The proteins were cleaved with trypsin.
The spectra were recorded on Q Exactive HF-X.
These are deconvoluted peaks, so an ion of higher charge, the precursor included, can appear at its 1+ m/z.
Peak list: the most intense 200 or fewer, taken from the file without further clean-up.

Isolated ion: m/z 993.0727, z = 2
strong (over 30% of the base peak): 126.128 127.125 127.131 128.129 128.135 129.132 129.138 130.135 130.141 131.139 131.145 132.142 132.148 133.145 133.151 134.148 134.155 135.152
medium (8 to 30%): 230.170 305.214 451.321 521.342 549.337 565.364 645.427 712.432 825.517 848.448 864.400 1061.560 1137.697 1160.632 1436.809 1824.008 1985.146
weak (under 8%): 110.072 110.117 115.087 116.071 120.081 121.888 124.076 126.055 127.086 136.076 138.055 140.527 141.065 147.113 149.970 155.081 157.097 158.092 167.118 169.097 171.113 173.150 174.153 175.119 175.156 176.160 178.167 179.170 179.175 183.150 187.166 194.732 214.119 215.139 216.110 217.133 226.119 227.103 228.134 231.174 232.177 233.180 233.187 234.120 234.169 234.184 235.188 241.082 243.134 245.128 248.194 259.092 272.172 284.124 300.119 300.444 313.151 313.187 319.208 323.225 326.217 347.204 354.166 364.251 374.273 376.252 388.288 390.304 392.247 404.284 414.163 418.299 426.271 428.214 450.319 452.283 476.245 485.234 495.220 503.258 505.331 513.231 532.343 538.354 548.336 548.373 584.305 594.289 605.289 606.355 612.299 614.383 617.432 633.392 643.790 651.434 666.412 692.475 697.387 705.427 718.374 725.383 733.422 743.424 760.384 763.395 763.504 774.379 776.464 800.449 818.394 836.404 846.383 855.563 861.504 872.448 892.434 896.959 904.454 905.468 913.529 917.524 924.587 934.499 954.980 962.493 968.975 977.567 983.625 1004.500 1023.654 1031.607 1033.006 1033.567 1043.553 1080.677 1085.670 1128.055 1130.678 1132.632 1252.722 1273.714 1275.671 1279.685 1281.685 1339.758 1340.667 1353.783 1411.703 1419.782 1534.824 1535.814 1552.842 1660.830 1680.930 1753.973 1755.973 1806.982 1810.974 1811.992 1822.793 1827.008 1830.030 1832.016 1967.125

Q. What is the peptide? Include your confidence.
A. (tmtpro)-PFPSDGGVVLFNK(tmtpro)
ID confidence: 99%

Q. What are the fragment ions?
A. 132.14 (reporter) | 130.14 (reporter) | 129.13 (reporter) | 131.14 (reporter) | 128.14 (reporter) | 132.15 (reporter) | 130.14 (reporter) | 133.15 (reporter) | 127.13 (reporter) | 131.15 (reporter) | 134.15 (reporter) | 135.15 (reporter) | 128.13 (reporter) | 134.16 (reporter) | 126.13 (reporter) | 133.15 (reporter) | 129.14 (reporter) | 127.13 (reporter) | 549.34 (b2) | 305.21 (tag ion) | 451.32 (y1) | 521.34 (a2) | 848.45 (b5) | 712.43 (y3) | 1061.56 (b8) | 565.36 (y2) | 1137.70 (y8) | 1985.15 (precursor) | 825.52 (y4) | 1160.63 (b9) | 1436.81 (y11) | 924.59 (y5) | 962.49 (b7) | 1273.71 (b10) | 1033.57 (a8) | 513.23 (int PSDGGV) | 120.08 (immonium F) | 1419.78 (y11-NH3) | 733.42 (b4) | 548.34 (y2-NH3) | 1252.72 (y9) | 374.27 (a1) | 300.12 (int PSD) | 905.47 (b6) | 217.13 (int FP-CO) | 1080.68 (y7) | 414.16 (int PSDGG) | 313.19 (int GGVV) | 705.43 (a4) | 1534.82 (b12) | 214.12 (int GGV) | 1132.63 (a9) | 245.13 (int FP) | 934.50 (a7) | 1023.65 (y6) | 157.10 (int GV) | 1043.55 (b8-H2O) | 1339.76 (y10)

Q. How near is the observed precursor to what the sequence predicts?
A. The m/z should be 993.0712 in theory, so the error is +1.5 ppm.